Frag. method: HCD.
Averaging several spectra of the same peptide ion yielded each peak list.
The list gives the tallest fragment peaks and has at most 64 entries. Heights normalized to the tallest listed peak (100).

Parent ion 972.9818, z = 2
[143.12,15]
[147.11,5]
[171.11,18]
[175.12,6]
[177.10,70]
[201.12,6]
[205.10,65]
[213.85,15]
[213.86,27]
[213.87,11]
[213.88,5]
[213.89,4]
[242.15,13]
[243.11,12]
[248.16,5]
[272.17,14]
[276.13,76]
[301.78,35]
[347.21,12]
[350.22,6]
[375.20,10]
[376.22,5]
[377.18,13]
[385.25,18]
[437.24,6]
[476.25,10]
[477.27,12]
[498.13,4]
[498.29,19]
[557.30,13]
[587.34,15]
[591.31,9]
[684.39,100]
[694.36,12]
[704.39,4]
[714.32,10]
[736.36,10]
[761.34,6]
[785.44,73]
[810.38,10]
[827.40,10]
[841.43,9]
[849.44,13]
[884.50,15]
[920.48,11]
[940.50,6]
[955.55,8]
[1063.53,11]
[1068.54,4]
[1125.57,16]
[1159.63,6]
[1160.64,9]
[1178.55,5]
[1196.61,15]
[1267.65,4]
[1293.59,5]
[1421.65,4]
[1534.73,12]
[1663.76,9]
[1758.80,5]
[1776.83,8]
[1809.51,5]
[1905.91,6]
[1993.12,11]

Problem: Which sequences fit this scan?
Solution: IGEYTNAAGQVFHGDIPR
Match confidence: 99%

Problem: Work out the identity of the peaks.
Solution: 143.12 -> a2, 171.11 -> b2, 175.12 -> y1, 272.17 -> y2, 385.25 -> y3, 557.30 -> y5, 694.36 -> y6, 841.43 -> y7, 940.50 -> y8, 1125.57 -> y10, 1196.61 -> y11, 1267.65 -> y12